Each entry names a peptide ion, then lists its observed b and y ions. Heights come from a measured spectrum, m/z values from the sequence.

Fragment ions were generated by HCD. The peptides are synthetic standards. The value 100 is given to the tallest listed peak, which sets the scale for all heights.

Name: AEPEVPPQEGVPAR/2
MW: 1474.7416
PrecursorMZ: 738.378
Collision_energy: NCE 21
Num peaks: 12
201.087 2 b2
343.209 5 y3
427.182 5 b4
475.756 20 y9²⁺
525.291 2 y10²⁺
526.251 35 b5
638.338 100 y12²⁺
853.453 2 y8
950.505 66 y9
1049.574 3 y10
1133.547 3 b11
1275.669 3 y12

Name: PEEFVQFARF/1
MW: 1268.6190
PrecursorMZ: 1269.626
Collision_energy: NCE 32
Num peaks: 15
227.103 39 b2
322.187 8 y2
356.145 81 b3
393.224 21 y3
503.214 100 b4
540.293 15 y4
602.282 48 b5
668.352 13 y5
730.341 30 b6
767.420 16 y6
877.409 12 b7
914.488 55 y7
948.446 9 b8
1043.531 52 y8
1104.547 27 b9

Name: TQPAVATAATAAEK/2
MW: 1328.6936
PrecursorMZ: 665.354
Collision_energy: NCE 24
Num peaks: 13
230.114 50 b2
398.203 3 b4
497.272 4 b5
519.277 1 y5
550.801 100 y12²⁺
568.309 1 b6
590.314 3 y6
661.352 3 y7
762.399 7 y8
833.436 15 y9
932.505 7 y10
1003.542 2 y11
1100.595 57 y12

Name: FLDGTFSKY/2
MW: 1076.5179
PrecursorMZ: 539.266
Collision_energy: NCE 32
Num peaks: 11
182.081 15 y1
261.160 18 b2
310.176 18 y2
376.187 2 b3
397.208 17 y3
465.732 4 y8²⁺
544.277 8 y4
645.324 5 y5
702.346 13 y6
817.373 100 y7
930.457 20 y8

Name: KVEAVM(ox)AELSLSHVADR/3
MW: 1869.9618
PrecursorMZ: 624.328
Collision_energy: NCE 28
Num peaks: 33
175.119 55 y1
228.171 18 b2
299.159 27 y5²⁺
337.681 18 b6²⁺
342.675 27 y6²⁺
357.213 9 b3
361.183 36 y3
399.217 18 y7²⁺
437.721 18 b8²⁺
442.733 27 y8²⁺
460.251 45 y4
499.275 18 y9²⁺
527.319 18 b5
597.310 82 y5
599.315 18 y11²⁺
672.832 45 y12²⁺
674.354 18 b6
684.342 100 y6
706.366 18 b13²⁺
722.367 27 y13²⁺
745.391 18 b7
757.885 27 y14²⁺
797.426 45 y7
822.406 100 y15²⁺
848.932 36 b16²⁺
871.941 45 y16²⁺
874.434 36 b8
884.458 73 y8
987.518 9 b9
997.543 36 y9
1074.550 18 b10
1197.622 9 y11
1274.666 9 b12

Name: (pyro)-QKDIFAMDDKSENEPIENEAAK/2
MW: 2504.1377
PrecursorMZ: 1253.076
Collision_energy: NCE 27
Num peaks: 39
147.113 5 y1
218.150 10 y2
240.134 8 b2
289.187 29 y3
355.161 9 b3
418.230 13 y4
468.245 17 b4
532.273 42 y5
615.314 27 b5
661.315 34 y6
686.351 29 b6
817.391 28 b7
871.452 100 y8
932.418 52 b8
945.923 18 y17²⁺
987.443 6 b17²⁺
1000.495 16 y9
1019.457 41 y18²⁺
1044.465 5 b18²⁺
1047.445 49 b9
1075.999 49 y19²⁺
1108.986 18 b19²⁺
1114.537 27 y10
1133.513 17 y20²⁺
1144.505 24 b20²⁺
1175.540 40 b10
1180.023 30 b21²⁺
1243.580 22 y11
1262.572 11 b11
1330.612 44 y12
1391.615 15 b12
1458.707 39 y13
1505.658 7 b13
1573.734 30 y14
1634.700 43 b14
1688.761 22 y15
1819.801 14 y16
1890.839 12 y17
1973.880 7 b17

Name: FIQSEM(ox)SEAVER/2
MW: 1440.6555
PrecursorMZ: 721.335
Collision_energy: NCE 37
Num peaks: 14
175.119 78 y1
261.160 49 b2
304.162 41 y2
389.218 18 b3
403.230 35 y3
419.192 4 y7²⁺
474.267 96 y4
476.250 2 b4
603.310 45 y5
690.342 100 y6
837.377 29 y7
966.420 22 y8
1053.452 55 y9
1181.510 25 y10